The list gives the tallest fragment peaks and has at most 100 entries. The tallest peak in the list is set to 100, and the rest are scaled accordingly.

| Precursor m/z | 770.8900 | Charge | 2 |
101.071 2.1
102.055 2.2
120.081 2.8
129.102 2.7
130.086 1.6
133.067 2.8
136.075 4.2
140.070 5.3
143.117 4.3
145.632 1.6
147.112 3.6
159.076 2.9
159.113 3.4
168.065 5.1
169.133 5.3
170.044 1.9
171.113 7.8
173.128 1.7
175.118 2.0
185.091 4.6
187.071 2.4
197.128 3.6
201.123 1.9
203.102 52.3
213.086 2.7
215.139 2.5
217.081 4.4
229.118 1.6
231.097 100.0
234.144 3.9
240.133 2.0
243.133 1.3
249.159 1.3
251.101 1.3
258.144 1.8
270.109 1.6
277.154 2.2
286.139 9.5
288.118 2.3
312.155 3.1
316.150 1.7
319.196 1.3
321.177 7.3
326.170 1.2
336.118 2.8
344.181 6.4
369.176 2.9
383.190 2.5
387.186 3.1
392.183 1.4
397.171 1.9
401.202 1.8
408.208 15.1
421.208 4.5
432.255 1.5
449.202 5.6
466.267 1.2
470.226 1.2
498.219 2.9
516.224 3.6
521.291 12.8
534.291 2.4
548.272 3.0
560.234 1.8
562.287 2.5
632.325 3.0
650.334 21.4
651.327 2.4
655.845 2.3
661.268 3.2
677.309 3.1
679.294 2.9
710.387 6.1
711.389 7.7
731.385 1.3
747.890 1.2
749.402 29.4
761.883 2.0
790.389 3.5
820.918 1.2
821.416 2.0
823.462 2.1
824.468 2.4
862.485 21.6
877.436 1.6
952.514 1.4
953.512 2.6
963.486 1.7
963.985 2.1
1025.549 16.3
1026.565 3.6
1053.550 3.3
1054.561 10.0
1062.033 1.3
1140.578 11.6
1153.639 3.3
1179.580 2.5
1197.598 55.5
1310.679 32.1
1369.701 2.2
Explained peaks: y1 +K at 147.112 | y2 +S at 234.144 | y3 +S at 321.177 | y4 +S at 408.208 | y5 +L at 521.291 | y6 +E at 650.334 | y7 +V at 749.402 | y8 +L at 862.485 | y9 +Y at 1025.549 | y10 +D at 1140.578 | y11 +G at 1197.598 | y12 +I at 1310.679 | y12 2+ at 655.845 | b2 +TE at 231.097 | b3 +I at 344.181 | b4 +G at 401.202 | b5 +D at 516.224 | b6 +Y at 679.294 | y1-H2O at 129.102 | y1-NH3 at 130.086 | y6-H2O at 632.325 | y7-H2O at 731.385 | y11-H2O at 1179.580 | b2-H2O at 213.086 | b3-H2O at 326.170 | b4-H2O at 383.190 | b5-H2O at 498.219 | a2 at 203.102 | p-H2O 2+ at 761.883 | IG-CO internal at 143.117 | IG internal at 171.113 | LS-CO internal at 173.128 | LS internal at 201.123 | EI-CO internal at 215.139 | VE internal at 229.118 | EI internal at 243.133 | YL-CO internal at 249.159 | YL internal at 277.154 | IGD internal at 286.139 | GDY internal at 336.118 | DYL internal at 392.183 | IGDY internal at 449.202 | Imm-E at 102.055 | Imm-Y at 136.075
Best match: TEIGDYLVELSSSK
Confidence: 99%
Calculated monoisotopic mass: 1539.7668 Da | Precursor error: -0.9 ppm | Cleavages seen: 12 of 13 | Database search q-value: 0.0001 | Taxon: Marchantia polymorpha

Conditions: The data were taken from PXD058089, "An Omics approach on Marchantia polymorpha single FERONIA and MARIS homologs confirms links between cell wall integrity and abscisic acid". Sampled organism(s): Marchantia polymorpha. Sample conditions: run type: fraction series; material: thallus with rhizoids; pooled conditions: Tak-1, Tak-2, Mpfer-1, Mpmri-1; extract: strong cation exchange fractionation; fraction: SCX fraction 7. Protein digestion was performed with trypsin. Spectra were acquired by HCD fragmentation; the instrument was Q Exactive Plus.